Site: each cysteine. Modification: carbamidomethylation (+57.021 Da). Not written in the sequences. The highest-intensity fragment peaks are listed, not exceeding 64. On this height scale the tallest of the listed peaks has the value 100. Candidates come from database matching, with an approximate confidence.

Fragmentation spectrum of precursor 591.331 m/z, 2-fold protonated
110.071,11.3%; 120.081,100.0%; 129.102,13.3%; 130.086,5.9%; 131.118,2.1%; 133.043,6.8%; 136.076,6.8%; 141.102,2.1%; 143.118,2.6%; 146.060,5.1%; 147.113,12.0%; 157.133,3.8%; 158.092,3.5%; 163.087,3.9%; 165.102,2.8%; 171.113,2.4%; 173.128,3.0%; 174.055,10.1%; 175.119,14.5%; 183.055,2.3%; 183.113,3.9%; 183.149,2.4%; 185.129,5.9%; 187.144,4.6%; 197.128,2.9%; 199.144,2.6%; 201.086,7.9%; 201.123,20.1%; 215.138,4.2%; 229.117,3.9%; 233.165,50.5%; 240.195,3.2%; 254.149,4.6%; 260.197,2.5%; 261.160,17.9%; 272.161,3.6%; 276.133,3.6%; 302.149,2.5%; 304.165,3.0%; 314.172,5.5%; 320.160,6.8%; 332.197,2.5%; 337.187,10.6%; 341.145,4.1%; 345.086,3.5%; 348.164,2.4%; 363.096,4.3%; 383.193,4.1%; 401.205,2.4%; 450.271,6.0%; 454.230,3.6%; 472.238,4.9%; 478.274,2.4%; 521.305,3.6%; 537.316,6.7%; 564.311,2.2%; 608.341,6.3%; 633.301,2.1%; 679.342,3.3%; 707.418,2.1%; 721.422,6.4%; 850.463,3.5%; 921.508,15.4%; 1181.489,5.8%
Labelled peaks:
mz,ion
147.113,y1
337.187,y2
450.271,y3
521.305,y4
608.341,y5
721.422,y6
850.463,y7
921.508,y8
261.160,b2
332.197,b3
129.102,y1-H2O
130.086,y1-NH3
320.160,y2-NH3
233.165,a2
157.133,int LA-CO
173.128,int LS-CO
183.113,int LS-H2O
185.129,int LA
201.086,int AE
201.123,int LS
254.149,int LSA-H2O
272.161,int LSA
304.165,int LW(+3.99)
314.172,int LAE
401.205,int AELS
120.081,Imm-F
Rank 1: FLAELSALW(+3.99)K
P(correct): 90%
Mods: oxidation to kynurenine on W9
Molecular formula: C57H88N12O15
Intensity explained: 67%
Bond coverage: 8 of 9
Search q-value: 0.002

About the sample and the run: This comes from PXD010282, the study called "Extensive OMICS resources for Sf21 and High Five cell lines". Organisms in this study: Spodoptera frugiperda and Trichoplusia ni. Sample conditions: strain: Sf21; material: cells; extract: tryptic peptides, high pH reversed-phase prefractionated; method: MaxQuant Andromeda peak list, HCD FTMS. The sample was digested using trypsin. Where isotope peaks gave a fragment's charge, it was converted to its singly charged m/z.